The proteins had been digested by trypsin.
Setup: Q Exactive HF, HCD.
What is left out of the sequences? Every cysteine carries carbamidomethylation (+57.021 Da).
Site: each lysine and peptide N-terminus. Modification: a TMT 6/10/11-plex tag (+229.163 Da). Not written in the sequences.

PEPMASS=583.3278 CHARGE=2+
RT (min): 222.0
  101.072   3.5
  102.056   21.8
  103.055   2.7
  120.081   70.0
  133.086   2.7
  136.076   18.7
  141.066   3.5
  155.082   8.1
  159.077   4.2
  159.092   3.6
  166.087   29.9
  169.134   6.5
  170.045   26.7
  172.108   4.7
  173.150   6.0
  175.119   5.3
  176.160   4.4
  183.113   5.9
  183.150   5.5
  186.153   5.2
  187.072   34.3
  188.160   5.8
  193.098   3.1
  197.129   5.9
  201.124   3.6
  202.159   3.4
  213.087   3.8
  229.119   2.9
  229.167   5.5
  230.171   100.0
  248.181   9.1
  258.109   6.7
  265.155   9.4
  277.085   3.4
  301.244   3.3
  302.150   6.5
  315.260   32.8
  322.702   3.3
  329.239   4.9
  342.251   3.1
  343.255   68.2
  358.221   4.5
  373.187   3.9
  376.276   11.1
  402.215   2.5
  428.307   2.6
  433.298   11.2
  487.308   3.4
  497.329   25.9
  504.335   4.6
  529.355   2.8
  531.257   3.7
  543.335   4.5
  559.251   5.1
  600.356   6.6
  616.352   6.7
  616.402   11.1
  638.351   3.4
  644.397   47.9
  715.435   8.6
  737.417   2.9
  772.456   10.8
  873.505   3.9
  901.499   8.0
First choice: IPGFAGEVF
Conf.: 0.99
PTMs: only the fixed ones | Chemical formula: C54[13C]4H85N10[15N]O14 | Precursor mass error: +2.4 ppm | Bonds covered: 7 of 8 | Observed mass: 1164.641 Da | Specificity: one end was not made by the enzyme
Marked peaks: 230.171 cleaved tag, 120.081 imm(F), 343.255 b1, 644.397 b4, 187.072 int. GE, 315.260 a1, 166.087 y1, 497.329 b3, 102.056 imm(E), 616.402 a4, 772.456 b6, 265.155 y2, 715.435 b5, 155.082 int. PG, 901.499 b7, 258.109 int. AGE, 302.150 int. PGF, 559.251 int. PGFAGE, 159.077 int. GE-28, 873.505 a7, 373.187 int. PGFA, 201.124 int. EV-28, 229.119 int. EV